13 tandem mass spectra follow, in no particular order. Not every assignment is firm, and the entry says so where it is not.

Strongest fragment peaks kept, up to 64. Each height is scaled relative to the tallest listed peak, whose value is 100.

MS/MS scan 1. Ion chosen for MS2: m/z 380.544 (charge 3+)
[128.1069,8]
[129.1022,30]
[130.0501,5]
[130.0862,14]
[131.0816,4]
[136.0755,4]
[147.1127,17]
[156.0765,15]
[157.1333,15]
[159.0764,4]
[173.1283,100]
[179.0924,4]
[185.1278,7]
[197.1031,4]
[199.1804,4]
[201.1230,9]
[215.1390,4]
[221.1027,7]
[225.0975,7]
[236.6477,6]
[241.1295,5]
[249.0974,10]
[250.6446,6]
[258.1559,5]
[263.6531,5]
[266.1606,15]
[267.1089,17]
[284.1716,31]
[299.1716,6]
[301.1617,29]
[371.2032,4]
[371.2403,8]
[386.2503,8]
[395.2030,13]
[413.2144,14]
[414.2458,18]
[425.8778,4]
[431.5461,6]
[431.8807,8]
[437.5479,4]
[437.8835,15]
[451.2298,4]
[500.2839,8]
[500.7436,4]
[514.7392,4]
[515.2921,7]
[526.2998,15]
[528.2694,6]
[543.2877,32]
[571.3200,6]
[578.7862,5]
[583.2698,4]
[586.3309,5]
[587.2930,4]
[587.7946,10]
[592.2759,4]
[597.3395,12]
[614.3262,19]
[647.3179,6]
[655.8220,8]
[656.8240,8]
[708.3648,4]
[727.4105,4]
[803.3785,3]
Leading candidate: [Carbamyl]-TRLEALEHK - favoured
Labelled peaks: 129.1022 y1-H2O, 130.0862 y1-NH3, 147.1127 y1, 263.6531 y4²⁺, 266.1606 y2-H2O, 284.1716 y2, 299.1716 y5²⁺, 301.1617 b2, 386.2503 a3, 395.2030 y3-H2O, 413.2144 y3, 414.2458 b3, 451.2298 internal ALEH, 515.2921 a4, 526.2998 y4, 543.2877 b4, 586.3309 a5, 597.3395 y5, 614.3262 b5, 708.3648 y6-H2O, 727.4105 b6

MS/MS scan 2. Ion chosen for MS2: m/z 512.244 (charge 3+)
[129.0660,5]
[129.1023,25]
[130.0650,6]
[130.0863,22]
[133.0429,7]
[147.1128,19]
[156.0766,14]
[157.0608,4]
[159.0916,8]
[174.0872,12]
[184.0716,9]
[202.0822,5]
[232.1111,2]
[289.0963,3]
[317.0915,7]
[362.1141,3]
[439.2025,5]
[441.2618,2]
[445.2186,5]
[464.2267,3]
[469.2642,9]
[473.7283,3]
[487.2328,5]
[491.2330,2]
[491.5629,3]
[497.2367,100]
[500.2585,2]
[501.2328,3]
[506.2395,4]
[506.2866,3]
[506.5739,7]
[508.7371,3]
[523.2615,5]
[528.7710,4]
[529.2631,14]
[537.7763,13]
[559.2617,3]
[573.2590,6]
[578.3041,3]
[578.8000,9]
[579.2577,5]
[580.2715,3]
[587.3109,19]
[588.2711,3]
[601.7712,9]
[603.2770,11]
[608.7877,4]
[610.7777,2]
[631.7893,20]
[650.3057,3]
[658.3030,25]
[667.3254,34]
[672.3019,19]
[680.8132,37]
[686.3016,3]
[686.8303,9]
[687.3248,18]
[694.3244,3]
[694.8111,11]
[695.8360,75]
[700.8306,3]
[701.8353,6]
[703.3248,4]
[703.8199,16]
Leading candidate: [Carbamidomethyl]-SGC[Carbamidomethyl]VGGRREEGWK - probable
Cleavages seen: 8 of 12
Labelled peaks: 129.1023 y1-H2O, 130.0863 y1-NH3, 133.0429 imm(C(cam)), 147.1128 y1, 159.0916 imm(W), 174.0872 a2, 184.0716 b2-H2O, 202.0822 b2, 362.1141 b3, 445.2186 y11³⁺, 464.2267 y12³⁺, 500.2585 y8-H2O²⁺, 506.2395 precursor-H2O³⁺, 506.5739 precursor-NH3³⁺, 508.7371 b9²⁺, 528.7710 y9-H2O²⁺, 529.2631 y9-NH3²⁺, 537.7763 y9²⁺, 573.2590 b10²⁺, 578.3041 y10-H2O²⁺, 578.8000 y10-NH3²⁺, 587.3109 y10²⁺, 601.7712 b11²⁺, 667.3254 y11²⁺, 686.3016 b12-NH3²⁺, 686.8303 y12-H2O²⁺, 687.3248 y12-NH3²⁺, 694.8111 b12²⁺, 695.8360 y12²⁺

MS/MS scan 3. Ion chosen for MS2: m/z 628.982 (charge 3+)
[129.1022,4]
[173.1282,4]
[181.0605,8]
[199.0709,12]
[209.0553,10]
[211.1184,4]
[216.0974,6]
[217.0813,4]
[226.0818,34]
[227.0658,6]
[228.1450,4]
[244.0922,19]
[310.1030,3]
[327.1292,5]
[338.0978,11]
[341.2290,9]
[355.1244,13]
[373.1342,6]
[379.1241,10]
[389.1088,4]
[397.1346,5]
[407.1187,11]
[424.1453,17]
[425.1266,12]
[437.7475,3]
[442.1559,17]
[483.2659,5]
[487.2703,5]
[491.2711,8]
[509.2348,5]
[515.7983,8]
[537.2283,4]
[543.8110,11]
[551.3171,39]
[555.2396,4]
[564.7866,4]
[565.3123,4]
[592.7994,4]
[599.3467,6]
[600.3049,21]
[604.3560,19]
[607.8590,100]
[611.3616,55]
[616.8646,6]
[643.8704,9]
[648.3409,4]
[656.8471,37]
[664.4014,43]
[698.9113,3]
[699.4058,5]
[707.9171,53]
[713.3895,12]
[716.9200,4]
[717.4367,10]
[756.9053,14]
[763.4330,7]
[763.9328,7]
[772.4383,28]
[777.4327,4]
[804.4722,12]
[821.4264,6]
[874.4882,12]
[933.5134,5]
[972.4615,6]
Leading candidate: ENESIIARPPS[Phospho]PPRNK - secure
Cleavages seen: 8 of 15
Labelled peaks: 129.1022 y1-H2O, 199.0709 internal ES-H2O, 216.0974 a2, 217.0813 internal ES, 226.0818 b2-H2O, 227.0658 b2-NH3, 228.1450 internal AR, 244.0922 b2, 341.2290 internal IAR, 355.1244 b3-H2O, 373.1342 b3, 437.7475 y8-H3PO4²⁺, 442.1559 b4-H2O, 515.7983 y9-H3PO4²⁺, 551.3171 y10-H3PO4²⁺, 555.2396 b5-H2O, 564.7866 y9²⁺, 600.3049 y10²⁺, 607.8590 y11-H3PO4²⁺, 611.3616 y5, 656.8471 y11²⁺, 664.4014 y12-H3PO4²⁺, 707.9171 y13-H3PO4²⁺, 713.3895 y12²⁺, 756.9053 y13²⁺, 772.4383 y14-H3PO4²⁺, 777.4327 y7-H3PO4, 821.4264 y14²⁺, 874.4882 y8-H3PO4, 972.4615 y8

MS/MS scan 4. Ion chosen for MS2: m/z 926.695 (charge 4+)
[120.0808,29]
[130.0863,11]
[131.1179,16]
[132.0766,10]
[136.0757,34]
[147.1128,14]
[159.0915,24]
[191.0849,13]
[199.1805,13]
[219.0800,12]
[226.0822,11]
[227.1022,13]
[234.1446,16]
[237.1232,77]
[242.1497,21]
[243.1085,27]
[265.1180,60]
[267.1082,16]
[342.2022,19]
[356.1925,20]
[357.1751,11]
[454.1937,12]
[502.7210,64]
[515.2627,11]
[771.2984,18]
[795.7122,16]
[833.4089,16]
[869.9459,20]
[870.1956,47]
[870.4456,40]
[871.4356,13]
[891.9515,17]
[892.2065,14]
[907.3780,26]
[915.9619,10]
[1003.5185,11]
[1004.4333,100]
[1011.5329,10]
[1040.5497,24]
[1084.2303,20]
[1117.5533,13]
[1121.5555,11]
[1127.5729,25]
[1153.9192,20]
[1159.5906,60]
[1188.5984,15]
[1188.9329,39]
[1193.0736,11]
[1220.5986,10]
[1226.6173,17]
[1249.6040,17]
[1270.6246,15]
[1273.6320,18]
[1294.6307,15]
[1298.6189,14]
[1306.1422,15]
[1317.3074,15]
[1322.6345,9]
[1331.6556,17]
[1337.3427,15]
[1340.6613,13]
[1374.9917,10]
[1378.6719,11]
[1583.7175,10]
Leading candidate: ILDFPGFNVPASSRYIEESQMFGLPPMSDQDSK as its M+1 isotope - uncertain
Labelled peaks: 120.0808 imm(F), 130.0863 y1-NH3, 136.0757 imm(Y), 147.1128 y1, 199.1805 a2, 234.1446 y2, 342.2022 b3, 454.1937 y8²⁺, 502.7210 y9²⁺, 515.2627 internal PGFNV, 907.3780 y8, 1003.5185 b9, 1004.4333 y9

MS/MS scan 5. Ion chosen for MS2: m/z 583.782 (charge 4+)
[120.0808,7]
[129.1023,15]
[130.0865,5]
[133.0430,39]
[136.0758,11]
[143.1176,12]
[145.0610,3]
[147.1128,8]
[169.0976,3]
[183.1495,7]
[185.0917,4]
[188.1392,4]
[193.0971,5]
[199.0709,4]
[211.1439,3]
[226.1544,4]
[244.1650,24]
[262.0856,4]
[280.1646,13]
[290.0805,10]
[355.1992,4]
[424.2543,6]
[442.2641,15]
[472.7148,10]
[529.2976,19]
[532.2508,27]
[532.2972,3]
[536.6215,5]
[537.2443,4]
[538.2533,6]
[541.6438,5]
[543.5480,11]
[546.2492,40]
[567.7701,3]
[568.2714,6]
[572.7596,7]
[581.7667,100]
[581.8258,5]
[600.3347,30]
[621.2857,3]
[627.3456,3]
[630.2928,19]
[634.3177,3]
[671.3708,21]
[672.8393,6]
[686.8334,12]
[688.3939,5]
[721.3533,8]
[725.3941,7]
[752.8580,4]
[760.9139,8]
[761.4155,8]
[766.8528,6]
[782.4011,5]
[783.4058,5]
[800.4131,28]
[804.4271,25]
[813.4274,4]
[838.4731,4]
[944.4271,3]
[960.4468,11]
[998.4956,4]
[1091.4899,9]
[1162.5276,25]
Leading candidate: SPLHEHAN[Deamidated]GFAPLC[Carbamidomethyl]EAASPTPK - probable
Cleavages seen: 13 of 21
Labelled peaks: 120.0808 imm(F), 129.1023 y1-H2O, 130.0865 y1-NH3, 133.0430 imm(C(cam)), 147.1128 y1, 169.0976 internal AP, 183.1495 internal PL-CO, 185.0917 b2, 211.1439 internal PL, 226.1544 y2-H2O, 244.1650 y2, 262.0856 internal C[Carbamidomethyl]E-CO, 280.1646 b3-H2O, 290.0805 internal C[Carbamidomethyl]E, 424.2543 y4-H2O, 442.2641 y4, 472.7148 b9²⁺, 529.2976 y5, 537.2443 b10-H2O²⁺, 546.2492 b10²⁺, 572.7596 b11-H2O²⁺, 581.7667 b11²⁺, 600.3347 y6, 621.2857 b12-H2O²⁺, 630.2928 b12²⁺, 671.3708 y7, 686.8334 b13²⁺, 766.8528 b14²⁺, 782.4011 y8-H2O, 800.4131 y8, 944.4271 b9, 960.4468 y9, 1091.4899 b10, 1162.5276 b11

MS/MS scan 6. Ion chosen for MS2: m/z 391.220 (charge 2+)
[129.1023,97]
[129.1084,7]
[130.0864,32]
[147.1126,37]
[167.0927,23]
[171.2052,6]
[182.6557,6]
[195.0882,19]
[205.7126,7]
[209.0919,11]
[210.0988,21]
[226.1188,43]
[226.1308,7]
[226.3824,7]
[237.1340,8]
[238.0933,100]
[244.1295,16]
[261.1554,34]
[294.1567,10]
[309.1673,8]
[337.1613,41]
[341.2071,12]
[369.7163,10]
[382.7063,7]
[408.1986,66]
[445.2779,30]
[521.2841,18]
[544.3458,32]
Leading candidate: [Carbamyl]-GHVALNK - probable
Cleavages seen: 6 of 6
Labelled peaks: 129.1023 y1-H2O, 130.0864 y1-NH3, 147.1126 y1, 210.0988 a2, 237.1340 internal HV, 238.0933 b2, 244.1295 y2-NH3, 261.1554 y2, 309.1673 a3, 337.1613 b3, 341.2071 y6²⁺, 382.7063 precursor-NH3²⁺, 408.1986 b4, 445.2779 y4, 521.2841 b5, 544.3458 y5

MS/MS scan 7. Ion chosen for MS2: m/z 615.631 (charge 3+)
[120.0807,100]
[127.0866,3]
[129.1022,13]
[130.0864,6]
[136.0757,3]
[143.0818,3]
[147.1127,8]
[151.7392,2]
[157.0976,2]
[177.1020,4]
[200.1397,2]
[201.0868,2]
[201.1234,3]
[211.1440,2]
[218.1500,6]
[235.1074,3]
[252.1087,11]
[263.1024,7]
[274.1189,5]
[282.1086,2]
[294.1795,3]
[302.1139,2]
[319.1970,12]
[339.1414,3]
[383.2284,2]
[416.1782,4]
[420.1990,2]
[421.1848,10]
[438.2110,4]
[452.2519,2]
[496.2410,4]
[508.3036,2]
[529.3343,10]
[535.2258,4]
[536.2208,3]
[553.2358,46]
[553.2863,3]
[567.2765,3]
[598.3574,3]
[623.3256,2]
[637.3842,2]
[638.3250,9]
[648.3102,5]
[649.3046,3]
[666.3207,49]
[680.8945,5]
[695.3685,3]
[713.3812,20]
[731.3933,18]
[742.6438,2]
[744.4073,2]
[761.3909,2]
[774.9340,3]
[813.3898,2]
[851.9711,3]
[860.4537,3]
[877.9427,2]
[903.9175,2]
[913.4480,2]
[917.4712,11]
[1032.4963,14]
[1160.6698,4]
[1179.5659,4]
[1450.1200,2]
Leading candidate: HNSVDIFDGFDS[Dehydrated]PLTAK - favoured; alternatively HNSVDIFDGFD[Dehydrated]SPLTAK - outside chance
Too few site-determining ions to place the modification firmly.
Labelled peaks, taking the likeliest candidate: 120.0807 imm(F), 129.1022 y1-H2O, 130.0864 y1-NH3, 147.1127 y1, 200.1397 y2-H2O, 201.1234 y2-NH3, 211.1440 internal PL, 218.1500 y2, 235.1074 internal FD-CO, 252.1087 b2, 263.1024 internal FD, 282.1086 internal DS[Dehydrated]P, 319.1970 y3, 339.1414 b3, 383.2284 internal PLTA, 416.1782 internal NSVD, 420.1990 b4-H2O, 421.1848 b4-NH3, 438.2110 b4, 529.3343 y5, 535.2258 b5-H2O, 553.2358 b5, 598.3574 y6, 638.3250 a6, 648.3102 b6-H2O, 666.3207 b6, 695.3685 y7-H2O, 713.3812 y7, 813.3898 b7, 860.4537 y8, 917.4712 y9, 1032.4963 y10, 1179.5659 y11

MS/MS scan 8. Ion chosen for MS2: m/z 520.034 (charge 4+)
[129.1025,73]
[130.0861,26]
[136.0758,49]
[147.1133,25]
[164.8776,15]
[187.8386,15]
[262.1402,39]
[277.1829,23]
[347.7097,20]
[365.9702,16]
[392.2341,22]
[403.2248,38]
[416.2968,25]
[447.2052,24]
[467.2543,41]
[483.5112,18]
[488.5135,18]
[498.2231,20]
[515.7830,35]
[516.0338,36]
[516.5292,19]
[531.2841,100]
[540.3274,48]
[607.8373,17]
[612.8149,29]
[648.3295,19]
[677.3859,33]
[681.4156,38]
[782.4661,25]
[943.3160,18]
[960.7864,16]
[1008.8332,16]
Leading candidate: [Carbamidomethyl]-ARALAHQQQYATGAHLRK - favoured
Labelled peaks: 129.1025 y1-H2O, 130.0861 y1-NH3, 136.0758 imm(Y), 147.1133 y1, 277.1829 y4²⁺, 403.2248 b7²⁺, 416.2968 y3, 467.2543 b8²⁺, 515.7830 precursor-NH3⁴⁺, 516.0338 precursor-NH3⁴⁺+i, 531.2841 b9²⁺, 540.3274 b5, 612.8149 b10²⁺, 648.3295 b11²⁺, 677.3859 b6, 681.4156 y6, 782.4661 y7

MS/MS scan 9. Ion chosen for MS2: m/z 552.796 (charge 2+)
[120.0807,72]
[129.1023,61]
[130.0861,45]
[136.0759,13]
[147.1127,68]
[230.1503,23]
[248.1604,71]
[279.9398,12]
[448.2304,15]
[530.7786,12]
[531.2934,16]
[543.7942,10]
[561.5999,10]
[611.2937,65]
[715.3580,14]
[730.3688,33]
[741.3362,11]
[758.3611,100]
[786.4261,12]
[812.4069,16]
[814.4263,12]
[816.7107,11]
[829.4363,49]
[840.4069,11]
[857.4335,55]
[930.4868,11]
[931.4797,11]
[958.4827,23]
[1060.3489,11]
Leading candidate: [Carbamyl]-RFTYFVTK - probable
Cleavages seen: 5 of 7
Labelled peaks: 120.0807 imm(F), 129.1023 y1-H2O, 130.0861 y1-NH3, 136.0759 imm(Y), 147.1127 y1, 230.1503 y2-H2O, 248.1604 y2, 448.2304 b3, 543.7942 precursor-H2O²⁺, 611.2937 b4, 730.3688 a5, 741.3362 b5-NH3, 758.3611 b5, 829.4363 a6, 840.4069 b6-NH3, 857.4335 b6, 930.4868 a7, 958.4827 b7

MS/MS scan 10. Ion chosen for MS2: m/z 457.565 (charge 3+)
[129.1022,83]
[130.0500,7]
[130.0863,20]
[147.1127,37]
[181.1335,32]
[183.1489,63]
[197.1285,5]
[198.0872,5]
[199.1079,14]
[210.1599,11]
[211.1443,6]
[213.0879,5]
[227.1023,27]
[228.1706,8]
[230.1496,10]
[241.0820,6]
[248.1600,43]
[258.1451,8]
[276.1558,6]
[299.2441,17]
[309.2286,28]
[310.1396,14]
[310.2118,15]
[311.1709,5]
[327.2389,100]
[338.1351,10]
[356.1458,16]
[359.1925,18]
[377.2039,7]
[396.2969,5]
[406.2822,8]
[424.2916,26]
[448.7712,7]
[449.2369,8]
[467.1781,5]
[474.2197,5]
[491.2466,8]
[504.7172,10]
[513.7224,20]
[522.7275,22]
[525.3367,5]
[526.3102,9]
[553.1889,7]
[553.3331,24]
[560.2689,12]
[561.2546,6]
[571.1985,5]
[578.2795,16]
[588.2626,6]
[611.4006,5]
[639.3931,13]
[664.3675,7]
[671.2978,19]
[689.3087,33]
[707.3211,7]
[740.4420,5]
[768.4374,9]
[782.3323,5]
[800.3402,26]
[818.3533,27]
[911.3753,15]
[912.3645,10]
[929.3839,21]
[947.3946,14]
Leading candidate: KVVPEE[Dehydrated]ESNETK - uncertain; alternatively KVVPEEE[Dehydrated]SNETK - outside chance
Too few site-determining ions to place the modification firmly.
Labelled peaks, taking the likeliest candidate: 129.1022 y1-H2O, 130.0863 y1-NH3, 147.1127 y1, 197.1285 internal VP, 199.1079 internal PE-CO, 210.1599 b2-H2O, 211.1443 b2-NH3, 213.0879 internal EE[Dehydrated]-CO, 227.1023 internal PE, 228.1706 b2, 230.1496 y2-H2O, 241.0820 internal EE[Dehydrated], 248.1600 y2, 299.2441 a3, 309.2286 b3-H2O, 310.2118 b3-NH3, 327.2389 b3, 338.1351 internal PEE[Dehydrated], 359.1925 y3-H2O, 377.2039 y3, 396.2969 a4, 406.2822 b4-H2O, 424.2916 b4, 467.1781 internal PEE[Dehydrated]E, 474.2197 y4-NH3, 491.2466 y4, 513.7224 y9-H2O²⁺, 522.7275 y9²⁺, 525.3367 a5, 553.3331 b5, 560.2689 y5-H2O, 561.2546 y5-NH3, 578.2795 y5, 664.3675 b6, 689.3087 y6-H2O, 707.3211 y6, 800.3402 y7-H2O, 818.3533 y7, 929.3839 y8-H2O, 947.3946 y8

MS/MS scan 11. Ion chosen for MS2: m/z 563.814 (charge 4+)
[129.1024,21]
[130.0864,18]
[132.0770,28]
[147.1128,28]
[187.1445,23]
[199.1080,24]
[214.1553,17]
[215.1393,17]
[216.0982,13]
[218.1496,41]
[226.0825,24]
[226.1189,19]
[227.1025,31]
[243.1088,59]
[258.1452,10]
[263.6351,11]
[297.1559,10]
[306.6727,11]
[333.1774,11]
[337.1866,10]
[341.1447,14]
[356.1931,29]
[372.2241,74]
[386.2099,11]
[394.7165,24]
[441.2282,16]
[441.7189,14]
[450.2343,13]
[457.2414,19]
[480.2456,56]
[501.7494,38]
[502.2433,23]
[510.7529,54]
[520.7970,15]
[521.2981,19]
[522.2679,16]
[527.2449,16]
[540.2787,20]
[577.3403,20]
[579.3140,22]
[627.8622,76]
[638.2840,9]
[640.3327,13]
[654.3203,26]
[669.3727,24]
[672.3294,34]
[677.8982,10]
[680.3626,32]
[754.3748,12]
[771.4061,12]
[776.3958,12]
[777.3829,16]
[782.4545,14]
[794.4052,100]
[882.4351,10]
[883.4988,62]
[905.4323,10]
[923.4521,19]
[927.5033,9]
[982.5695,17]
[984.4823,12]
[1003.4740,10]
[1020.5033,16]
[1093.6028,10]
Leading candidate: QE[Carbamidomethyl]KTINQVTLLGRVGADPQK - outside chance; alternatively QEK[Carbamidomethyl]TINQVTLLGRVGADPQK - outside chance; alternatively [Carbamidomethyl]-QEKTINQVTLLGRVGADPQK - outside chance
Too few site-determining ions to place the modification firmly.
Labelled peaks, taking the likeliest candidate: 129.1024 y1-H2O, 130.0864 y1-NH3, 147.1128 y1, 258.1452 y2-NH3, 263.6351 b4-H2O²⁺, 341.1447 internal DPQ, 356.1931 internal INQ, 372.2241 y3, 386.2099 b6²⁺, 441.2282 b7-H2O²⁺, 441.7189 b7-NH3²⁺, 450.2343 b7²⁺, 457.2414 internal TINQ, 520.7970 y10²⁺, 521.2981 y10²⁺+i, 527.2449 b4-NH3, 540.2787 y5-H2O, 577.3403 y11²⁺, 627.8622 y12²⁺, 640.3327 b5-NH3, 754.3748 b6-NH3, 771.4061 b6, 882.4351 b7-NH3, 883.4988 b16²⁺, 927.5033 y9

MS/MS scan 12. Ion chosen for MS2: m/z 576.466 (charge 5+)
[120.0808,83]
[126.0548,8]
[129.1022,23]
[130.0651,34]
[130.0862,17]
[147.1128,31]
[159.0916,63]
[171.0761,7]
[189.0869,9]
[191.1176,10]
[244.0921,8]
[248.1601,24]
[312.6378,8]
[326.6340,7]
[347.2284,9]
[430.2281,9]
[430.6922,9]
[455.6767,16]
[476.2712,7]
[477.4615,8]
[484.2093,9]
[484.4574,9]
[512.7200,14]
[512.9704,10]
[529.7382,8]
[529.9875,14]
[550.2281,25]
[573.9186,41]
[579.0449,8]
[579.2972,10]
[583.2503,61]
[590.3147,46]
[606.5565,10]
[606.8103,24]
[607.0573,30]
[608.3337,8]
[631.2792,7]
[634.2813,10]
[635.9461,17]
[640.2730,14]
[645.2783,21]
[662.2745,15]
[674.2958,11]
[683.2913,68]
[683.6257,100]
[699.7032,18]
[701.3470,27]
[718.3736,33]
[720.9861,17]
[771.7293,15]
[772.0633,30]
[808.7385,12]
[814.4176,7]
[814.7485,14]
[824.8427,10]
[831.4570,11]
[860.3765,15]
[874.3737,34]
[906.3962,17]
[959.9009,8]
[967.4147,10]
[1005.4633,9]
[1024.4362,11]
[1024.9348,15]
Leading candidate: C[Carbamidomethyl]RSQ[Ammonia-loss]HEELC[Carbamidomethyl]HRDGVWNLQNEVTK - favoured
Labelled peaks: 129.1022 y1-H2O, 130.0862 y1-NH3, 147.1128 y1, 159.0916 imm(W), 244.0921 internal NE, 248.1601 y2, 326.6340 b5²⁺, 347.2284 y3, 455.6767 b7²⁺, 476.2712 y4, 550.2281 b13³⁺, 583.2503 b14³⁺, 590.3147 y5, 645.2783 b15³⁺, 683.2913 b16³⁺, 683.6257 b16³⁺+i, 701.3470 y6-NH3, 718.3736 y6, 720.9861 b17³⁺, 824.8427 b13²⁺, 831.4570 y7, 874.3737 b14²⁺, 967.4147 b15²⁺, 1024.4362 b16²⁺, 1024.9348 b16²⁺+i

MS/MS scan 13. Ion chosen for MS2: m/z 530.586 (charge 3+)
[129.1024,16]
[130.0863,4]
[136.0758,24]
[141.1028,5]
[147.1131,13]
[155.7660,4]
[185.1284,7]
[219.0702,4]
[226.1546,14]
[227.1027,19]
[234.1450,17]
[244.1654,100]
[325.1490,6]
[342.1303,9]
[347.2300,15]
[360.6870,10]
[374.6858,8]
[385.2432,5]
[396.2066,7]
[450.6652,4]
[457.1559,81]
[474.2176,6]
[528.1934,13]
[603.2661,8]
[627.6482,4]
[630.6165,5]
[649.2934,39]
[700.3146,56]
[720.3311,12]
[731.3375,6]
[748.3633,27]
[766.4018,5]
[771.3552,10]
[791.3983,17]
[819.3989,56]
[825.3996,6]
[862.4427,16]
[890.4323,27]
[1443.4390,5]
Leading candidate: YERAEVAAPEDDPK - secure
Cleavages seen: 8 of 13
Labelled peaks: 129.1024 y1-H2O, 130.0863 y1-NH3, 136.0758 imm(Y), 147.1131 y1, 226.1546 y2-H2O, 227.1027 internal PE, 244.1654 y2, 325.1490 b5²⁺, 342.1303 internal PED, 374.6858 b6²⁺, 457.1559 internal PEDD, 474.2176 y4, 603.2661 y5, 649.2934 b5, 700.3146 y6, 731.3375 b6-NH3, 748.3633 b6, 771.3552 y7, 819.3989 b7, 862.4427 a8, 890.4323 b8

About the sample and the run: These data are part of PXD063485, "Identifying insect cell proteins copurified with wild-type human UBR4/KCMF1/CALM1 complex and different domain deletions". Sample origin: Trichoplusia ni. Experimental condition: strain: High Five cells; material: purified recombinant human UBR4/KCMF1/CALM1 complex with copurified insect proteins; extract: HisTrap affinity and size-exclusion purification. The peptides result from digestion with trypsin. Instrument used: Orbitrap Exploris 480. Fragmentation used: HCD.